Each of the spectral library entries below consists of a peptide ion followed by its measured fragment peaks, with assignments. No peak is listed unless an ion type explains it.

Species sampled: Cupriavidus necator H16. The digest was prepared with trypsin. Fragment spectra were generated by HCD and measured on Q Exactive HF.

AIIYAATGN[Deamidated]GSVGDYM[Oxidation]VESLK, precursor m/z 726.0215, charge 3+
157.134 ... 45 [a2]
185.129 ... 48 [b2]
207.113 ... 5 [YA-CO internal]
235.108 ... 11 [YA internal]
249.160 ... 10 [IY-CO internal]
260.197 ... 6 [y2]
277.155 ... 10 [IY internal]
298.213 ... 30 [b3]
306.145 ... 10 [YAA internal]
347.229 ... 22 [y3]
348.192 ... 10 [IYA internal]
419.229 ... 16 [IYAA internal]
433.283 ... 4 [a4]
443.224 ... 8 [y7²⁺]
458.260 ... 4 [y4-H2O]
461.276 ... 8 [b4]
476.272 ... 20 [y4]
483.155 ... 4 [GDYM[Oxidation] internal]
504.319 ... 5 [a5]
532.314 ... 11 [b5]
575.340 ... 22 [y5]
603.351 ... 10 [b6]
658.378 ... 7 [y6-CH4SO]
704.404 ... 6 [b7]
722.376 ... 20 [y6]
821.443 ... 9 [y7-CH4SO]
885.440 ... 20 [y7]
936.470 ... 6 [y8-CH4SO]
993.490 ... 45 [y9-CH4SO]
1000.467 ... 16 [y8]
1002.486 ... 11 [b11-H2O]
1039.479 ... 5 [y9-H2O]
1057.488 ... 100 [y9]
1092.558 ... 7 [y10-CH4SO]
1156.556 ... 14 [y10]
1243.589 ... 6 [y11]
1300.606 ... 5 [y12]
1415.636 ... 5 [y13]
1472.654 ... 7 [y14]
Estimated probability: 98%

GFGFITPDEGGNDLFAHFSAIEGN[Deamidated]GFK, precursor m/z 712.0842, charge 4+
201.123 ... 27 [DL-CO internal]
205.097 ... 80 [b2]
213.087 ... 73 [PD internal]
215.139 ... 34 [IT internal]
229.118 ... 19 [DL internal]
262.119 ... 77 [b3]
314.135 ... 27 [TPD internal]
318.181 ... 21 [GFI internal]
342.130 ... 41 [PDE internal]
351.203 ... 72 [y3]
356.172 ... 19 [FAH internal]
381.192 ... 67 [a4]
409.187 ... 50 [b4]
419.229 ... 20 [GFIT internal]
443.177 ... 20 [TPDE internal]
494.276 ... 45 [a5]
522.272 ... 25 [b5]
523.249 ... 52 [y5]
595.326 ... 21 [a6]
604.291 ... 53 [y11²⁺]
605.306 ... 31 [b6-H2O]
623.318 ... 36 [b6]
639.808 ... 24 [y12²⁺]
652.293 ... 62 [y6]
741.671 ... 95 [y21³⁺]
765.378 ... 32 [y7]
769.886 ... 35 [y14²⁺]
775.350 ... 38 [y22³⁺]
827.400 ... 25 [y15²⁺]
836.413 ... 28 [y8]
912.932 ... 30 [y17²⁺]
923.447 ... 87 [y9]
941.442 ... 93 [y18²⁺]
1005.963 ... 44 [y19²⁺]
1063.477 ... 66 [y20²⁺]
1070.515 ... 100 [y10]
1103.492 ... 21 [y21-NH3²⁺]
1112.004 ... 46 [y21²⁺]
1207.574 ... 57 [y11]
1278.611 ... 35 [y12]
1425.685 ... 20 [y13]
Estimated probability: 98%

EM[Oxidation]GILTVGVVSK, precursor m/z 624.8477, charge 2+
102.055 ... 6 [a1]
129.102 ... 14 [y1-H2O]
147.113 ... 12 [y1]
213.087 ... 18 [b2-CH4SO]
215.139 ... 6 [LT internal]
234.145 ... 31 [y2]
256.166 ... 7 [VGV internal]
259.075 ... 43 [b2-H2O]
277.085 ... 20 [b2]
316.096 ... 65 [b3-H2O]
318.148 ... 7 [M[Oxidation]GI internal]
333.213 ... 28 [y3]
334.107 ... 12 [b3]
357.213 ... 7 [TVGV internal]
371.230 ... 4 [LTVG internal]
419.196 ... 8 [a4]
429.180 ... 34 [b4-H2O]
432.282 ... 6 [y4]
447.191 ... 8 [b4]
489.304 ... 40 [y5]
542.265 ... 6 [b5-H2O]
588.372 ... 25 [y6]
643.311 ... 5 [b6-H2O]
689.420 ... 67 [y7]
784.491 ... 6 [y8-H2O]
799.403 ... 29 [b8-H2O]
802.504 ... 100 [y8]
915.590 ... 6 [y9]
972.609 ... 46 [y10]
Estimated probability: 99%